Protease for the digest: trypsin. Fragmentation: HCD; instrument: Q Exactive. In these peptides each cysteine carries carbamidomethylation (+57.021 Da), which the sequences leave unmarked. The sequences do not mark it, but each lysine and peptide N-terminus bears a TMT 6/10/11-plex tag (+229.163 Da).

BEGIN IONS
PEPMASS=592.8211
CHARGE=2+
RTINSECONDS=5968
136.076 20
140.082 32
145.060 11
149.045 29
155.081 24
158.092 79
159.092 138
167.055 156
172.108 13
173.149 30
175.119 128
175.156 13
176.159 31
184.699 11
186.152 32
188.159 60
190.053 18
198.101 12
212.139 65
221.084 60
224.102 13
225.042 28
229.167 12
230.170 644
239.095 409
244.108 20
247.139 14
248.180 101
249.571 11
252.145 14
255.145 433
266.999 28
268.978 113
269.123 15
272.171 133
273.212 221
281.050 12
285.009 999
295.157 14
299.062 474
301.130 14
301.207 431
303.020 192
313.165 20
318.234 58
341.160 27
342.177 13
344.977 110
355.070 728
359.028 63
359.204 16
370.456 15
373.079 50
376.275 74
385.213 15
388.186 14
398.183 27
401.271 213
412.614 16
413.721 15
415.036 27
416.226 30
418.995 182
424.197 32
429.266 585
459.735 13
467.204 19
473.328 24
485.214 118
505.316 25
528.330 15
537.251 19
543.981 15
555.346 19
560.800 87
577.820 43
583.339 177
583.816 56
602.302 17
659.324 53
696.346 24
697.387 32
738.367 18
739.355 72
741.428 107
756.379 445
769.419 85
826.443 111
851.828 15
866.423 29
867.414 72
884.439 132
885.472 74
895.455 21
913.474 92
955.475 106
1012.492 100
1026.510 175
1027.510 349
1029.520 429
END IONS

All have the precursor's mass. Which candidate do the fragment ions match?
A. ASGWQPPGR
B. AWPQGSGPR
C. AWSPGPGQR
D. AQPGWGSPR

Answer: D
How many b and y ions match? 3 for A, 7 for B, 3 for C and 14 for D.

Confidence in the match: 0.99
Fragment annotation: y(1)-NH3 (158.092), imm. W (159.092), y(1) (175.119), whole tag (230.170), y(2)-NH3 (255.145), y(2) (272.171), a(1) (273.212), int(GWG) (301.130), b(1) (301.207), int(PGW) (341.160), y(3)-NH3 (342.177), y(3) (359.204), int(PGWG) (398.183), a(2) (401.271), y(4) (416.226), b(2) (429.266), int(PGWGS) (485.214), a(4) (555.346), b(4) (583.339), prec-H2O²⁺ (583.816), y(5) (602.302), y(6) (659.324), y(7)-H2O (738.367), y(7)-NH3 (739.355), a(5) (741.428), y(7) (756.379), b(5) (769.419), b(6) (826.443), y(8)-H2O (866.423), y(8)-NH3 (867.414), y(8) (884.439), a(7) (885.472), b(7)-H2O (895.455), b(7) (913.474)